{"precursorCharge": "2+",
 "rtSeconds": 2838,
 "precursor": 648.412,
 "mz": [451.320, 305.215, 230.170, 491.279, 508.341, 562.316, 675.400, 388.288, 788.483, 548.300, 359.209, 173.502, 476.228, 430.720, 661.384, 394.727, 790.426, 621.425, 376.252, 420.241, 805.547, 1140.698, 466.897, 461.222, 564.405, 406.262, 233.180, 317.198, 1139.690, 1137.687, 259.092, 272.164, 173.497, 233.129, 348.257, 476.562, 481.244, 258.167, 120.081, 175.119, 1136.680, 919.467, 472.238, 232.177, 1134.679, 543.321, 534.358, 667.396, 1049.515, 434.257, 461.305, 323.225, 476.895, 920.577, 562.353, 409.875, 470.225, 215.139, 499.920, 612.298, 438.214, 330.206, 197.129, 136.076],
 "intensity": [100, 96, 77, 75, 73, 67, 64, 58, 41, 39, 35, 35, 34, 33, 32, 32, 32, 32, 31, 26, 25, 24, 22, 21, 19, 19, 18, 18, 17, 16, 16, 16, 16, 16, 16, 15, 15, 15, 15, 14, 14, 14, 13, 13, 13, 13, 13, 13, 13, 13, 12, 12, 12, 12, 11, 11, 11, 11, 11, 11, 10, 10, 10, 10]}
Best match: (tmtpro)-ADALLGK(tmtpro) [low]; or (tmtpro)-ADAIIGK(tmtpro) [low]
Leucine and isoleucine cannot be told apart here.
Peak labels for the first candidate:
  305.215 tag ion
  348.257 a_1
  376.252 b_1
  451.320 y_1
  491.279 b_2
  508.341 y_2
  562.316 b_3
  621.425 y_3
  675.400 b_4
  788.483 b_5
  805.547 y_5
  920.577 y_6

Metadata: The sample was prepared from Rattus norvegicus. Conditions of this sample: material: whole brain. Proteins were cut into peptides with trypsin. Acquisition details: instrument Orbitrap Fusion, fragmentation HCD.